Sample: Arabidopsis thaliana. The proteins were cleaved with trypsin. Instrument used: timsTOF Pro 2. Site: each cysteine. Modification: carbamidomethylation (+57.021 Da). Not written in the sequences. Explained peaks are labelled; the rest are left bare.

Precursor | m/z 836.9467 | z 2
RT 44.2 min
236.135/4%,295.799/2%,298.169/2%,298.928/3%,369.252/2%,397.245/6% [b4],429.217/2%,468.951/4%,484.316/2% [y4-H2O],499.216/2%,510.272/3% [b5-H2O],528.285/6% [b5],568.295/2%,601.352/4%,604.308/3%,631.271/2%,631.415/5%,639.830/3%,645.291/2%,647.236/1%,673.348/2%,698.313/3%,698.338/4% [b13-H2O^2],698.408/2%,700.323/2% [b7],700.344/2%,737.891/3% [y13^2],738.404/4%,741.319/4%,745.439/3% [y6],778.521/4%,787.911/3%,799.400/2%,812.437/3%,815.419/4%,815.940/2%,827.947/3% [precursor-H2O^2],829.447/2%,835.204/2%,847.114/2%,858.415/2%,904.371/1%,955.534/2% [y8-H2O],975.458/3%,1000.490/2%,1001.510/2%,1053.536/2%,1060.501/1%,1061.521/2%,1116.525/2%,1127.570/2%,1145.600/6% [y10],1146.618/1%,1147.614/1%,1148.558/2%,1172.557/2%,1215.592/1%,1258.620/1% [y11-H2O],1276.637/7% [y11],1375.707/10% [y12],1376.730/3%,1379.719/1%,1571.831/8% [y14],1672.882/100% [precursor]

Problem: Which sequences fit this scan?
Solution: TPVVMGDEVDKEILK
Confidence: firm

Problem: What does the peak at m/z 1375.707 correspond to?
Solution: The peak at m/z 1375.707 is assigned to y12, which represents the last 12 residues (VMGDEVDKEILK), charge 1+.

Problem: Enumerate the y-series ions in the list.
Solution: y6, y10, y11, y12, y13 and y14.